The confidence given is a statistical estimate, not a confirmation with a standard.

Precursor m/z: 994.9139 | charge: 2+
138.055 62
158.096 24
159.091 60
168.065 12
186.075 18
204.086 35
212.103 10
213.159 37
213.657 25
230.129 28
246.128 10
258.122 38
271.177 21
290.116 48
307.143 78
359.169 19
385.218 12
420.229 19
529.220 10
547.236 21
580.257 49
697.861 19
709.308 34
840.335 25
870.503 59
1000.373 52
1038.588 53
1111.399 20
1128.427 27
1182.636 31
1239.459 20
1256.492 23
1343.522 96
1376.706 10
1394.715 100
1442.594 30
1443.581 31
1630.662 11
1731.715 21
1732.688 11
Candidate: WATGMVSQQC(cam)MEC(cam)IC(cam)K (high)
Molecular formula: C80H129N23O26S5
Backbone bonds with an ion: 12 of 15
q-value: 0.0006
Measured neutral mass: 1987.813 Da
Specificity: one end was not made by the enzyme
Assigned peaks: 307.143 -> y2, 420.229 -> y3, 580.257 -> y4, 709.308 -> y5, 840.335 -> y6, 1000.373 -> y7, 1128.427 -> y8, 1256.492 -> y9, 1343.522 -> y10, 1442.594 -> y11, 1630.662 -> y13, 1731.715 -> y14, 258.122 -> b2, 359.169 -> b3, 547.236 -> b5, 290.116 -> y2-NH3, 1111.399 -> y8-NH3, 1239.459 -> y9-NH3, 529.220 -> b5-H2O, 230.129 -> a2, 159.091 -> imm W

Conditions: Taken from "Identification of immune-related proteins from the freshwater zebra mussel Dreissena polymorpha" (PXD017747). The sample was taken from Dreissena polymorpha. Protease: trypsin. Acquisition instrument: Q Exactive HF.